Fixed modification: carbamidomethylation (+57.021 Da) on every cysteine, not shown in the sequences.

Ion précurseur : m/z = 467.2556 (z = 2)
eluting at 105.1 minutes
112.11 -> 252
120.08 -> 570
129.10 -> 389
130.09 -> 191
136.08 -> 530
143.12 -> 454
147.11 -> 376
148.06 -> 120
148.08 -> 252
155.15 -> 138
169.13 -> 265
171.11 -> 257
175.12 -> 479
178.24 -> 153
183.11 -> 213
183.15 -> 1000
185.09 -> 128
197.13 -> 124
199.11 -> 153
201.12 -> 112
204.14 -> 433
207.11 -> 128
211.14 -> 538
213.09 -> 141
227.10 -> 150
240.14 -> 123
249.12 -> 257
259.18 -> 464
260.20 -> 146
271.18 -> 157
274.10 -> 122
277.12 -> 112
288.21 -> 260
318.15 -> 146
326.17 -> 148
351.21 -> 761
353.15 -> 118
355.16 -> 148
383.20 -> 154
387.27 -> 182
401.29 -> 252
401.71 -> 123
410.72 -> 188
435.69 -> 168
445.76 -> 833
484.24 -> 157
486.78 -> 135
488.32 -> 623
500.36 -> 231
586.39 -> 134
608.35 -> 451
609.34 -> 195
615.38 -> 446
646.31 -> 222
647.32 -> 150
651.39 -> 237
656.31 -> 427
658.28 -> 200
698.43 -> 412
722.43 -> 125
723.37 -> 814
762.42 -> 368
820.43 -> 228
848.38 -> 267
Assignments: none
Putative peptide: no peptide assigned
Measured neutral mass: 932.497 Da

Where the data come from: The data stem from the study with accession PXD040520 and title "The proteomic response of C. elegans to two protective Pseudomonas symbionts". Derived from Caenorhabditis elegans. Digestion enzyme: trypsin. Note that the data were acquired on Orbitrap Fusion Lumos with HCD fragmentation.